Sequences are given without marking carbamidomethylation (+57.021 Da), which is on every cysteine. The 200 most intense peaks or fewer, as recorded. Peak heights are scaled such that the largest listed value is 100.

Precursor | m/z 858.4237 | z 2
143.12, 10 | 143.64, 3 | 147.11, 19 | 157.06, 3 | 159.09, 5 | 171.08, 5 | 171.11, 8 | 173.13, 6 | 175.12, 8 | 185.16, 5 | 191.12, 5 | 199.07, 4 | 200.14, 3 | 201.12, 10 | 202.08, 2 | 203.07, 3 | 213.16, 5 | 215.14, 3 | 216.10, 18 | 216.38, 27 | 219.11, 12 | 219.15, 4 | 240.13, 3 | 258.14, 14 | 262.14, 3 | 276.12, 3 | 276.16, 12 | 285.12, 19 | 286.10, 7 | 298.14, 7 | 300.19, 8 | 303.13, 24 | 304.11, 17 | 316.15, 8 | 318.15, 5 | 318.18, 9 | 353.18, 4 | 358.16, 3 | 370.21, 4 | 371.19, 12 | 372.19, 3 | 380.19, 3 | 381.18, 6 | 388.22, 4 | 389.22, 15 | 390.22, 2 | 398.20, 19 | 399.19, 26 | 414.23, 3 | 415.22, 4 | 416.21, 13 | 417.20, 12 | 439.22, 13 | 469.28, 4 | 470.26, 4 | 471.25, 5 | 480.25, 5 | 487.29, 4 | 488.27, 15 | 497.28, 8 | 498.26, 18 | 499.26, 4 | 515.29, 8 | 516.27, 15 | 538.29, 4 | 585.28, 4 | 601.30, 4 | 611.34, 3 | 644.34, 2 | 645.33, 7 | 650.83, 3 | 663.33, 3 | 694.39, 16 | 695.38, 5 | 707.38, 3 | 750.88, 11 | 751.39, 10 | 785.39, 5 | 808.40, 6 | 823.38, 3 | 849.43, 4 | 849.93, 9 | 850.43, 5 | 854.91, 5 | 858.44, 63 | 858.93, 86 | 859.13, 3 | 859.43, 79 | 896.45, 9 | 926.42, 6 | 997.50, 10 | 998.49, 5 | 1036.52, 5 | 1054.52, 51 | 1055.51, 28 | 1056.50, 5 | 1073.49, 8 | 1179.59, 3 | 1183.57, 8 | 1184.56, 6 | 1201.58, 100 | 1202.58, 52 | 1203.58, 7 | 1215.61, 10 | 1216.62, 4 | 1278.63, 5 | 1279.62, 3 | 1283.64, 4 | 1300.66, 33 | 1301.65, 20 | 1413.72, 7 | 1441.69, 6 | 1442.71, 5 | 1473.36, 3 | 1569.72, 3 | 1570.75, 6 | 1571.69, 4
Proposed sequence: TNSLVFGTSDRVYEK (high, 90%)
Chemical formula: C75H118N20O26
Error: -11.5 ppm
Bonds covered: 12 of 14
Observed mass: 1714.833 Da
Order not fixed by the main ion series: T1-N2, S9-D10
Ion assignments: 147.11 = y1, 173.13 = internal-SL-CO, 185.16 = internal-LV-CO, 199.07 = b2-NH3, 201.12 = internal-SL, 202.08 = internal-NS, 203.07 = internal-SD, 213.16 = internal-LV, 216.10 = b2, 258.14 = y2-H2O, 276.16 = y2, 285.12 = b3-H2O, 286.10 = b3-NH3, 300.19 = internal-SLV, 303.13 = b3, 398.20 = b4-H2O, 399.19 = b4-NH3, 414.23 = internal-NSLV, 416.21 = b4, 439.22 = y3, 487.29 = a5, 497.28 = b5-H2O, 498.26 = b5-NH3, 499.26 = b5-NH3 13C, 515.29 = b5, 538.29 = y4, 601.30 = y10(2+), 644.34 = b6-H2O, 645.33 = b6-NH3, 650.83 = y11(2+), 694.39 = y5, 707.38 = y12(2+), 750.88 = y13(2+), 751.39 = y13(2+) 13C, 785.39 = b14(2+), 849.43 = parent-H2O(2+), 849.93 = parent-NH3(2+), 850.43 = parent-NH3(2+) 13C, 858.44 = parent(2+), 896.45 = y7, 997.50 = y8, 998.49 = y8 13C, 1036.52 = y9-H2O, 1054.52 = y9, 1183.57 = y10-H2O, 1184.56 = y10-NH3, 1201.58 = y10, 1202.58 = y10 13C, 1203.58 = y10 13C2, 1283.64 = y11-NH3, 1300.66 = y11, 1301.65 = y11 13C, 1413.72 = y12

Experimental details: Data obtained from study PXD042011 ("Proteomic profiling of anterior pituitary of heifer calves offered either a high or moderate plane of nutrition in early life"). The sample was sourced from Bos taurus. Frozen pituitary tissue was bead-homogenised and the protein extracted, then digested with the PreOmics iST kit. Label-free LC-MS/MS used an M-Class UPLC coupled to a Q Exactive HF-X in random order. Proteins were quantified with MaxQuant. Sample details: material: anterior pituitary; time: 21 weeks of age. Digestion: trypsin. Acquired with HCD fragmentation.